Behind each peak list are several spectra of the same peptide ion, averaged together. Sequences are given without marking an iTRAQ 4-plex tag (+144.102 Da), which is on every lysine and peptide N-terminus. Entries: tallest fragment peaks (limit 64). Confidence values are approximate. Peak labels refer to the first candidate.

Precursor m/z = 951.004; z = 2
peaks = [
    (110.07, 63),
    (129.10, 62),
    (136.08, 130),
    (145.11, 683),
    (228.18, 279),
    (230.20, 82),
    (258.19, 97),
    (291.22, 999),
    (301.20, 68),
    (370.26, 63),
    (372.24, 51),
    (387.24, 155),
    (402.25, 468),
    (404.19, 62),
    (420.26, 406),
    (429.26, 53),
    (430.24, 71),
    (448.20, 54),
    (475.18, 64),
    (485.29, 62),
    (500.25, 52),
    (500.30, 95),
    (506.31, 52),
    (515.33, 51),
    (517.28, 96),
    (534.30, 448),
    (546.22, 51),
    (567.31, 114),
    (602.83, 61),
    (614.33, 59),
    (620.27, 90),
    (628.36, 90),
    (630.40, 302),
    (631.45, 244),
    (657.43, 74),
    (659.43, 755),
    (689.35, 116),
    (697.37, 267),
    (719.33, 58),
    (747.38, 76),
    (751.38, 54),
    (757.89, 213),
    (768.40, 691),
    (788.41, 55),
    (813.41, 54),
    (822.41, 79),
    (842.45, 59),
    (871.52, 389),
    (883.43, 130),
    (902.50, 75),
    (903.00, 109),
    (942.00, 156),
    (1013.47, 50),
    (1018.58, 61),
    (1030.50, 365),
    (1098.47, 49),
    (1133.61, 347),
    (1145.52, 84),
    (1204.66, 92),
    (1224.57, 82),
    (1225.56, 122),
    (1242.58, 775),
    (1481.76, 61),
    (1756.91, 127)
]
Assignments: {"y1": 291.22, "y9": 1242.58, "b3": 659.43, "y5": 768.40, "whole tag": 145.11, "y2-H2O": 402.25, "y3": 534.30, "y2": 420.26, "b5": 871.52, "y7": 1030.50, "b7": 1133.61, "y4": 697.37, "y10++": 757.89, "prec-H2O++": 942.00, "b2": 387.24, "imm(Y)": 136.08, "y6": 883.43, "y9-NH3": 1225.56, "b7++": 567.31, "b1": 258.19, "y3-NH3": 517.28, "b8": 1204.66, "y8": 1145.52, "y9-H2O": 1224.57, "a1": 230.20, "y11++": 822.41, "int PDFD": 475.18, "int KP": 370.26, "int KPD": 485.29, "b10": 1481.76, "b8++": 602.83, "b6": 1018.58, "int EKPD": 614.33, "y11-H2O++": 813.41, "y5-NH3": 751.38, "int PDFDA": 546.22, "y7-NH3": 1013.47}
Interpretation: IEKPDFDAYNEK (confidence 99%)
Chemical formula: C78[13C]9H133N18[15N]3O26; Backbone bonds with an ion: 11 of 11; Order not shown by the fragments: none

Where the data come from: In terms of species, the sample is from Plasmodium falciparum. Fragment ions were generated by HCD.